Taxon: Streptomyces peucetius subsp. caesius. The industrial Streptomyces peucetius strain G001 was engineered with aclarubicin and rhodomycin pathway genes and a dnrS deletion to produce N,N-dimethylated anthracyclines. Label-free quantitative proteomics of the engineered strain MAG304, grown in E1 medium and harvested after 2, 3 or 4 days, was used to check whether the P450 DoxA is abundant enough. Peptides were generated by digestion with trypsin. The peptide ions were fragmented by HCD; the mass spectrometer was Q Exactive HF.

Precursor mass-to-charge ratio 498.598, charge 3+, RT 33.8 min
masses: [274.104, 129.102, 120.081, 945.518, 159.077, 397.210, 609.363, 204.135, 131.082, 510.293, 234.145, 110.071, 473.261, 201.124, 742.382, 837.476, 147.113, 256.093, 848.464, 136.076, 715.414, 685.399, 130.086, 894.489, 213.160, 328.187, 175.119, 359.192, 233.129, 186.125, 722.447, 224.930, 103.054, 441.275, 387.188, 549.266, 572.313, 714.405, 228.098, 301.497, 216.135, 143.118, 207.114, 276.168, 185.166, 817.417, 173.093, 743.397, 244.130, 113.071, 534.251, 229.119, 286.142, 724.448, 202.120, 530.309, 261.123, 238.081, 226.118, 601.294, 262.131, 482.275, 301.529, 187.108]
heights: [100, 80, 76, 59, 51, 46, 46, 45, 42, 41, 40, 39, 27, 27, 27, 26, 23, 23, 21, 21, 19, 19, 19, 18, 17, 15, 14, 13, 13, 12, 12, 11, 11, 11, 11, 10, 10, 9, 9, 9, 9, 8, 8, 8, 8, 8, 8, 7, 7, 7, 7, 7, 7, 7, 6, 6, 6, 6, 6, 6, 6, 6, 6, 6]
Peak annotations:
129.102 y1-H2O
120.081 imm(F)
945.518 y8
204.135 y2
473.261 y8++
147.113 y1
848.464 y7
136.076 imm(Y)
685.399 y6
130.086 y1-NH3
186.125 y2-H2O
549.266 b5
572.313 y5
216.135 a2
244.130 b2
530.309 internal-PYLR
226.118 b2-H2O
482.275 internal-LRPD
187.108 y2-NH3
Top candidate: KDGTFPYLRPDGK
Confidence in the match: near certain
Mods: none
Elemental formula: C68H104N18O20
Calculated monoisotopic mass: 1492.7674 Da
Explained intensity: 36%
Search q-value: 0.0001
Source protein: S-adenosylmethionine synthase (sam1, Q05H72)
Protein positions: 164-176
Likely interfering peptide: TGDIVLYSK (2+), giving b2 159.077, y2 234.145, b3 274.104, b4 387.188, y3 397.210, y4 510.293, y5 609.363, y6 722.447, y7 837.476, y8 894.489